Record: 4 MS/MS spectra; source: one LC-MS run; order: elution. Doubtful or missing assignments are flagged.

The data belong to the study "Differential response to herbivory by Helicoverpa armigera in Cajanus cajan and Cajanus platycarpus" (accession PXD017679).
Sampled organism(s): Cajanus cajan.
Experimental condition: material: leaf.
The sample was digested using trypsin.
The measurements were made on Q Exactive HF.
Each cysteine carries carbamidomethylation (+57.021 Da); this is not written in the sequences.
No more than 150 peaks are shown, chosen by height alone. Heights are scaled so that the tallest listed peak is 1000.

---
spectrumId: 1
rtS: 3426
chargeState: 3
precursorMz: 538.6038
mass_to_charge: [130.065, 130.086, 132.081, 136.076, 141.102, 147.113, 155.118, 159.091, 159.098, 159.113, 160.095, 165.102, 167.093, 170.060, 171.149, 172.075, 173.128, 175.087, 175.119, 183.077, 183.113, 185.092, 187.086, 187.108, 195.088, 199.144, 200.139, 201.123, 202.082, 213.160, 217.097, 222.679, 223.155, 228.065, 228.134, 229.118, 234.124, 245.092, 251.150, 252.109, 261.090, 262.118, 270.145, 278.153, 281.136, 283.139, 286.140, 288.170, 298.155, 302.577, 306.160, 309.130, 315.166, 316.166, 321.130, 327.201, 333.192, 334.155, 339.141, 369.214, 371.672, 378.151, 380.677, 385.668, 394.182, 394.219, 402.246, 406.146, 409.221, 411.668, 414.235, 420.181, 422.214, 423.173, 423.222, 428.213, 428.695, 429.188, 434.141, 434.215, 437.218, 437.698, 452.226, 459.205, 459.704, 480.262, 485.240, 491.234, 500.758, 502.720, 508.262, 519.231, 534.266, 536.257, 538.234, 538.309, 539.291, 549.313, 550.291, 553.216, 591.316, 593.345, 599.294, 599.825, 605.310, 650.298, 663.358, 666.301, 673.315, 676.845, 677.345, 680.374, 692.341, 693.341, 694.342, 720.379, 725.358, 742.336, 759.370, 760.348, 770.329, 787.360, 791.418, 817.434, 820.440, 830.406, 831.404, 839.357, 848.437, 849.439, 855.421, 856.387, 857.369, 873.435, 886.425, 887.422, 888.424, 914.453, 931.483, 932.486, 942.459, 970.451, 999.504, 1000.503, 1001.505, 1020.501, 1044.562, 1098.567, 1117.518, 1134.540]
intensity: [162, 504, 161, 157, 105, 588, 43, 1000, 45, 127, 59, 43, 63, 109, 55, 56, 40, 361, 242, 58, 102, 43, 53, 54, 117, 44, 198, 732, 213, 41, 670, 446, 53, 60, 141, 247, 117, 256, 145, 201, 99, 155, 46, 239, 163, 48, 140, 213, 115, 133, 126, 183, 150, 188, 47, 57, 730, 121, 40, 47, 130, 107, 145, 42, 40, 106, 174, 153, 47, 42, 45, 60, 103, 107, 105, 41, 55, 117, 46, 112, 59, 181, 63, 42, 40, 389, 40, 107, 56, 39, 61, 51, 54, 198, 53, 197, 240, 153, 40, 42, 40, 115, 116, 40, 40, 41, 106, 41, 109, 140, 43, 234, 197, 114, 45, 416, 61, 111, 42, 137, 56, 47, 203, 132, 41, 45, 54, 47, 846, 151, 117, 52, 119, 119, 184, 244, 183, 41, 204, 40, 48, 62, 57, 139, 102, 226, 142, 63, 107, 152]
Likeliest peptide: FNGGGHINHSIFWK
Confidence: confident
Molecular formula: C76H104N22O18 | Error: -0.2 ppm
Fragment assignments: 130.086 y1-NH3+, 147.113 y1+, 159.091 immonium W, 160.095 immonium W iso1, 234.124 a2+, 245.092 b2-NH3+, 252.109 internal-GGH, 262.118 b2+, 309.130 internal-GGGH, 316.166 y2-NH3+, 321.130 internal-NHS-H2O, 333.192 y2+, 339.141 internal-NHS, 409.221 y6++, 422.214 internal-GHIN, 452.226 internal-INHS, 459.205 b9-NH3++, 459.704 b9-NH3++ iso1, 480.262 y3+, 502.720 b10-NH3++, 553.216 b6-NH3+, 591.316 y9++, 593.345 y4+, 666.301 b7-NH3+, 676.845 y12++, 677.345 y12++ iso1, 680.374 y5+, 725.358 y13-NH3++, 817.434 y6+, 914.453 y7-NH3+, 931.483 y7+, 932.486 y7+ iso1, 1044.562 y8+, 1117.518 b11-NH3+, 1134.540 b11+
Apparently also in the isolation window: VSNIVVIGHSACGGIK (3+, m/z 537.63): 187.108 b2+, 414.235 b4+, 534.266 y5+, 605.310 y6+, 692.341 y7+, 999.504 y10+, 1098.567 y11+

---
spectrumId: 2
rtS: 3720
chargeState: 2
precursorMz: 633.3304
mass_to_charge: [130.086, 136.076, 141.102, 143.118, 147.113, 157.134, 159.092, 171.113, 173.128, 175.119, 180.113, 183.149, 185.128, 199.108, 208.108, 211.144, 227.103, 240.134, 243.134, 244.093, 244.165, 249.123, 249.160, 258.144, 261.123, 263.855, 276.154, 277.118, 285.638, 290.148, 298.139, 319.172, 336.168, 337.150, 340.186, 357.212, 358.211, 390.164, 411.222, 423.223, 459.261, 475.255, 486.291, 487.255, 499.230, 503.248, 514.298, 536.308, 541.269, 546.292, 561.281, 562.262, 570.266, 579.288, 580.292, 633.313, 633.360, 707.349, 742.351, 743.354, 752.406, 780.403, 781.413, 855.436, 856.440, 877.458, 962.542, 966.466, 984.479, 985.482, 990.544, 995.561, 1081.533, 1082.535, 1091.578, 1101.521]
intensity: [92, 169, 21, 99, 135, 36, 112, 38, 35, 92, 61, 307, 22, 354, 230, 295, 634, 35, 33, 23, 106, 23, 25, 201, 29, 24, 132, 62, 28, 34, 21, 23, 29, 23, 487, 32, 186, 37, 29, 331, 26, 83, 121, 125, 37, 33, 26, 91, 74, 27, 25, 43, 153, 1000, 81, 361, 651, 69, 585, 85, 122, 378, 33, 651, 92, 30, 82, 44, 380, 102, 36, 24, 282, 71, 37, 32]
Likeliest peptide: IAPELYPYGSR
Confidence: confident
Molecular formula: C59H88N14O17 | Error: +0.8 ppm
Fragment assignments: 136.076 immonium Y, 157.134 a2+, 175.119 y1+, 185.128 b2+, 290.148 y5++, 298.139 internal-APE, 319.172 y3+, 340.186 internal-PEL, 411.222 b4+, 503.248 internal-PELY, 541.269 y9++, 561.281 y5-H2O+, 562.262 y5-NH3+, 579.288 y5+, 580.292 y5+ iso1, 742.351 y6+, 743.354 y6+ iso1, 855.436 y7+, 856.440 y7+ iso1, 966.466 y8-H2O+, 984.479 y8+, 985.482 y8+ iso1, 1081.533 y9+, 1082.535 y9+ iso1

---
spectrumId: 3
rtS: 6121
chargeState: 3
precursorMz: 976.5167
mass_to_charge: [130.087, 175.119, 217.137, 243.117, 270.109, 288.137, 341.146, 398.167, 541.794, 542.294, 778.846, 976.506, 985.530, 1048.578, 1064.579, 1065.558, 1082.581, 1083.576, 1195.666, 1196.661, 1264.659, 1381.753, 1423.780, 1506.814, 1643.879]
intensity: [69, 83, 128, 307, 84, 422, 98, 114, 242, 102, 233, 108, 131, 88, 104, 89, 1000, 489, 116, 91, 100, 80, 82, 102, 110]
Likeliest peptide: GVMLGPDQPVILHM[Oxidation]LDIPPAAESLNGVK
Confidence: possible
Fragment assignments: 130.087 y1-NH3+, 270.109 internal-GPD, 288.137 b3+, 341.146 internal-PDQ, 398.167 internal-GPDQ, 541.794 y11++, 542.294 y11++ iso1, 985.530 y10+, 1064.579 y11-H2O+, 1065.558 y11-NH3+, 1082.581 y11+, 1083.576 y11+ iso1, 1195.666 y12+, 1196.661 y12+ iso1, 1423.780 y14+, 1506.814 y15-CH4SO+, 1643.879 y16-CH4SO+

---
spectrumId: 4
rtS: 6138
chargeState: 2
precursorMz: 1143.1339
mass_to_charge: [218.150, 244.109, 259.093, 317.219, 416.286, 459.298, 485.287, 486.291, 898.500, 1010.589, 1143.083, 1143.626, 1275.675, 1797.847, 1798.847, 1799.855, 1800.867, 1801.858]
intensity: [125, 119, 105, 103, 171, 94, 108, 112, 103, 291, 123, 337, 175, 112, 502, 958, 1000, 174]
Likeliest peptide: KLEELGNLITSLDAGDSIVVAK
Confidence: possible
Fragment assignments: 218.150 y2+, 317.219 y3+, 416.286 y4+, 1010.589 b9+, 1275.675 y13+